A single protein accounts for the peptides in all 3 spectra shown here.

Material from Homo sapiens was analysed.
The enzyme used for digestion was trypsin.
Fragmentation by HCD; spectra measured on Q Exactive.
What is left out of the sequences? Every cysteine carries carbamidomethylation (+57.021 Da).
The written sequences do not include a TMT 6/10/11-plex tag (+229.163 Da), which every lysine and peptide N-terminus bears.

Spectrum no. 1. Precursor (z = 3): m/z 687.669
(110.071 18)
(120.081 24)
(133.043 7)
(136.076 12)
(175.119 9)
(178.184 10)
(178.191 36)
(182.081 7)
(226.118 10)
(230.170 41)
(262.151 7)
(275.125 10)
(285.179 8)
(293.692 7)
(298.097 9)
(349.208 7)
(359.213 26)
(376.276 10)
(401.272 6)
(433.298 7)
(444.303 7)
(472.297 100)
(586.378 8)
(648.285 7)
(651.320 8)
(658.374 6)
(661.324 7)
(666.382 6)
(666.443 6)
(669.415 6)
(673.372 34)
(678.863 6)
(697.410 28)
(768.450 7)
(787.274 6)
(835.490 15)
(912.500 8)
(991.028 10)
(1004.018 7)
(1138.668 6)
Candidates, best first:
#1 ELPQASGLLHHCCFY	very high
Labelled peaks: 110.071 [imm. H]; 120.081 [imm. F]; 133.043 [imm. C(cam)]; 136.076 [imm. Y]; 182.081 [y1]; 226.118 [internal PQ]; 230.170 [cleaved tag]; 275.125 [internal HH]; 298.097 [internal HC]; 359.213 [b1]; 444.303 [a2]; 472.297 [b2]; 669.415 [a4]; 697.410 [b4]; 768.450 [b5]; 912.500 [b7]; 1138.668 [b9]

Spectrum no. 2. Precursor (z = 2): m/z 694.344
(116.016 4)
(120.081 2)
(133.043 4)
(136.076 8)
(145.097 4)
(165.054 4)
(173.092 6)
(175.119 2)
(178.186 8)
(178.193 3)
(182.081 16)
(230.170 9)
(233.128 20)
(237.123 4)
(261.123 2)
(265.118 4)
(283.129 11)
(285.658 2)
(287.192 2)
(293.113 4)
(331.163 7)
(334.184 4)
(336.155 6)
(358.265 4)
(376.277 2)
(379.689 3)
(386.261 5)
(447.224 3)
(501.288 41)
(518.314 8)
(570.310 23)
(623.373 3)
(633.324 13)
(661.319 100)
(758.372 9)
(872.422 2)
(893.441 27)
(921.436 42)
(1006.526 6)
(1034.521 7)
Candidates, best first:
#1 GVDCPYLATY	very high
Labelled peaks: 133.043 [imm. C(cam)]; 136.076 [imm. Y]; 145.097 [internal AT-28]; 173.092 [internal AT]; 182.081 [y1]; 230.170 [cleaved tag]; 233.128 [internal PY-28]; 261.123 [internal PY]; 265.118 [y2-18]; 283.129 [y2]; 287.192 [b1]; 336.155 [y3-18]; 358.265 [a2]; 386.261 [b2]; 501.288 [b3]; 633.324 [a4]; 661.319 [b4]; 758.372 [b5]; 893.441 [a6]; 921.436 [b6]; 1006.526 [a7]; 1034.521 [b7]

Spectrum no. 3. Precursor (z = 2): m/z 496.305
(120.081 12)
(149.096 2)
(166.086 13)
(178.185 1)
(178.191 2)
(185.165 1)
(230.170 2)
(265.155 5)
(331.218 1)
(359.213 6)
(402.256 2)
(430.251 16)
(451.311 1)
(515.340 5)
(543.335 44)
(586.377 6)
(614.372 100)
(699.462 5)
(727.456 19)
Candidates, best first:
#1 EALAIVF	very high
Labelled peaks: 120.081 [imm. F]; 166.086 [y1]; 230.170 [cleaved tag]; 265.155 [y2]; 331.218 [a1]; 359.213 [b1]; 402.256 [a2]; 430.251 [b2]; 515.340 [a3]; 543.335 [b3]; 586.377 [a4]; 614.372 [b4]; 699.462 [a5]; 727.456 [b5]

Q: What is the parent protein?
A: Amine oxidase [copper-containing] 3 (AOC3, Q16853).

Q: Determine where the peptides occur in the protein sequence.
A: EALAIVF (123-129), ELPQASGLLHHCCFY (187-201), GVDCPYLATY (401-410).

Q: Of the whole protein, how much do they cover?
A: They cover 4% of the protein, 32 of its 763 residues.